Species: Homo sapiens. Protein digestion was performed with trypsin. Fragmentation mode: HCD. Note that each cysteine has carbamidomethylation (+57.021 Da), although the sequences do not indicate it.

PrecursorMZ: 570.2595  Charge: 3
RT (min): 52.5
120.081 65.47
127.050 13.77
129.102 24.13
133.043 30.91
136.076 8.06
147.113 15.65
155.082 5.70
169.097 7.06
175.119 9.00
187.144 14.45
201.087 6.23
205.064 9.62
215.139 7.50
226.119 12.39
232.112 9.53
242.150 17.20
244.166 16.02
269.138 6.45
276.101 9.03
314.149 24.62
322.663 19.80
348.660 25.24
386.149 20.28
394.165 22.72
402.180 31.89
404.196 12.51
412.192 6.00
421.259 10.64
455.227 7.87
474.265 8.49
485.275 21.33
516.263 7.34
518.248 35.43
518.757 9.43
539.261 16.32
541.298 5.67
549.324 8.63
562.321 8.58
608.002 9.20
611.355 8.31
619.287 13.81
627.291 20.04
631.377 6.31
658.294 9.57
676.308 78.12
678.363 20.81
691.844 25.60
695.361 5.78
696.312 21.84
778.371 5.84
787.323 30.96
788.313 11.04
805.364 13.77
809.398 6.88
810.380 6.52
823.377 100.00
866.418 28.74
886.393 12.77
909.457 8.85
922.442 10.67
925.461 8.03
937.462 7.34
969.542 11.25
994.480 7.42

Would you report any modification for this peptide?
None to report.

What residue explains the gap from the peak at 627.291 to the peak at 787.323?
The spacing of 160.032 matches cysteine (C) with carbamidomethylation, whose residue mass is 160.031.

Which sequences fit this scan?
LQCPQCVFGTNCPK
Match probability: 99%

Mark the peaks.
- 120.081: F immonium
- 129.102: y1-H2O
- 133.043: C(cam) immonium
- 147.113: y1
- 226.119: int. PQ
- 242.150: b2
- 244.166: y2
- 386.149: int. QCP
- 402.180: b3
- 404.196: y3
- 412.192: y7^2
- 619.287: y5
- 627.291: b5
- 658.294: y6-H2O
- 676.308: y6
- 787.323: b6
- 805.364: y7-H2O
- 823.377: y7
- 886.393: b7
- 922.442: y8

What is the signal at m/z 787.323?
It is b6 at m/z 787.323: the first 6 residues (LQCPQC), charge 1+.

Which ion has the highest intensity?
Ion y7 is the peak at m/z 823.377: the last 7 residues (FGTNCPK), charge 1+.

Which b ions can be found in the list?
b2, b3, b5, b6 and b7.

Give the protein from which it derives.
Zinc finger protein 644 (ZNF644, Q9H582), residues 496 to 509.